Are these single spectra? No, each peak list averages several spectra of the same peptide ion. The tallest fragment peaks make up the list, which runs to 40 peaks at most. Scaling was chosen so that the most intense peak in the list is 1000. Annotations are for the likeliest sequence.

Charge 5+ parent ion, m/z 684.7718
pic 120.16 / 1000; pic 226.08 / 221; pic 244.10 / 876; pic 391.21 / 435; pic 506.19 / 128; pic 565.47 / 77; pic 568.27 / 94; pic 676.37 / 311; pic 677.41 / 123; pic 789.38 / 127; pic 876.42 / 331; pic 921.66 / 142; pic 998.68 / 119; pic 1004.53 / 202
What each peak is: y2+ (244.10); y3+ (391.21); y4+ (506.19); y6+ (676.37); y7+ (789.38); y8+ (876.42); y9+ (1004.53); b18++ (998.68); y2-H2O+ (226.08); imm F (120.16); y6+ isotope (677.41)
Interpretation: IFSHM[Oxidation]KPNSILGLSHGFLLGHLQSLGLDFPK
Chance of being right: 90%
Other contenders: -
Calculated monoisotopic mass: 3418.8224 Da
Intensity explained: 93%
Cleavages seen: 8 of 30
Order not shown by the fragments: I1-L18, L19-L22, G26-L27, P30-K31

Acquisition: Organism(s): Zea mays. Fragmented by HCD. MS2 resolution: low (0.5 m/z tolerance).